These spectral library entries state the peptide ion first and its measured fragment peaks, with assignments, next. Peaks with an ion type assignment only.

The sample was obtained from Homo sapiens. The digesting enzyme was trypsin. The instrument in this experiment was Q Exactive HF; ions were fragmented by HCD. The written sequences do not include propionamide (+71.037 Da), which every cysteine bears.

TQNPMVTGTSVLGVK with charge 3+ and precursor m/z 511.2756
129.102 = 45% [y1-H2O+]
130.086 = 32% [y1-NH3+]
147.112 = 57% [y1+]
159.076 = 25% [internal TG]
212.102 = 41% [b2-H2O+]
229.099 = 27% [internal PM]
230.112 = 100% [b2+]
303.201 = 61% [y3+]
343.141 = 34% [internal NPM]
344.154 = 66% [b3+]
416.284 = 66% [y4+]
424.179 = 37% [b4-NH3+]
441.206 = 61% [b4+]
515.352 = 23% [y5+]
555.221 = 29% [b5-NH3+]
572.246 = 65% [b5+]
602.384 = 59% [y6+]
671.312 = 22% [b6+]
703.430 = 40% [y7+]
742.441 = 26% [y8-H2O+]
760.451 = 88% [y8+]
843.496 = 38% [y9-H2O+]
861.499 = 79% [y9+]
Conf.: 99%

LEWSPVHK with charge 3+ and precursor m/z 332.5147
70.066 = 20% [P immonium]
72.081 = 17% [V immonium]
84.045 = 5% [E-H2O immonium]
84.081 = 12% [K-NH3 immonium]
86.097 = 100% [L/I immonium]
102.055 = 9% [E immonium]
110.071 = 22% [H immonium]
129.102 = 9% [y1-H2O+]
130.086 = 5% [y1-NH3+]
147.112 = 8% [y1+]
159.091 = 19% [W immonium]
215.139 = 17% [a2+]
237.134 = 4% [internal VH]
243.133 = 6% [b2+]
266.160 = 11% [y2-H2O+]
284.170 = 20% [y2+]
334.187 = 4% [internal PVH]
480.292 = 11% [y4+]
567.322 = 7% [y5+]
Conf.: 99%

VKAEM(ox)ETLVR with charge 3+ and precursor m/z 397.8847
84.045 = 42% [E-H2O immonium]
84.081 = 85% [K-NH3 immonium]
86.097 = 88% [L/I immonium]
102.055 = 53% [E immonium]
104.053 = 18% [M immonium]
158.091 = 12% [y1-NH3+]
175.118 = 100% [y1+]
257.160 = 12% [y2-NH3+]
274.186 = 49% [y2+]
387.270 = 67% [y3+]
488.318 = 40% [y4+]
514.789 = 12% [y9-CH4SO++]
537.785 = 12% [y9-H2O++]
546.790 = 11% [y9++]
599.350 = 20% [y5-H2O+]
617.359 = 21% [y5+]
Conf.: 99%